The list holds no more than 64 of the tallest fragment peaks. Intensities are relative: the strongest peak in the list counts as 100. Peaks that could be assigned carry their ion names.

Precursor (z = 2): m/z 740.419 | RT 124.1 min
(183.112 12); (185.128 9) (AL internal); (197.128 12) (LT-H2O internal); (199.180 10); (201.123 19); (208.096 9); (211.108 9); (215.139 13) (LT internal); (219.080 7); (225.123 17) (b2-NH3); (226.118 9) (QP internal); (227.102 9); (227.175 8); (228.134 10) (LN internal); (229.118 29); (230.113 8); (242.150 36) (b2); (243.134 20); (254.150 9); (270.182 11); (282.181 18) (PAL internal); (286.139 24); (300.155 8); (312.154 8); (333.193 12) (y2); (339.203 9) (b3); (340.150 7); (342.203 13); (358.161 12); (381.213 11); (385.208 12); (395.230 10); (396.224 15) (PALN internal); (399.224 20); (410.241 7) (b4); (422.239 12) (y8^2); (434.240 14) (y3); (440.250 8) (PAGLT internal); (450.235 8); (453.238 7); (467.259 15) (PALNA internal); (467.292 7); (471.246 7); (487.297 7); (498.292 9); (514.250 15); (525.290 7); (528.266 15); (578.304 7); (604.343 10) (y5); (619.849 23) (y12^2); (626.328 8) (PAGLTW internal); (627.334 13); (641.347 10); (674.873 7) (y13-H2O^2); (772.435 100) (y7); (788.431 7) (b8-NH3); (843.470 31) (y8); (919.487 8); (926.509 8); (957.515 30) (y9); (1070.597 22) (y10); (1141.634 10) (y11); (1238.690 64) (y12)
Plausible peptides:
- IQPALNAPAGLTWK | 99%
PTMs: none | Elemental formula: C69H110N18O18 | Theoretical neutral mass: 1478.8245 Da | Intensity explained: 56% | Source protein: Polysulfide reductase, subunit A, putative (CT0496, Q8KF36)

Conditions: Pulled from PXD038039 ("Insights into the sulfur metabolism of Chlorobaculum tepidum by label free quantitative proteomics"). The biological material was derived from Chlorobaculum tepidum TLS. Label-free proteomics of the green sulfur bacterium Chlorobaculum tepidum at different metabolic states: sulfur production (10 h), start (20 h) and end (40 h) of sulfur consumption after incubation. Whole cell lysates and purified extracellular sulfur globules were analysed. Sample details: material: whole cell lysate; time: 20 hours post incubation. Proteins were subjected to digestion with trypsin. Fragmentation = HCD.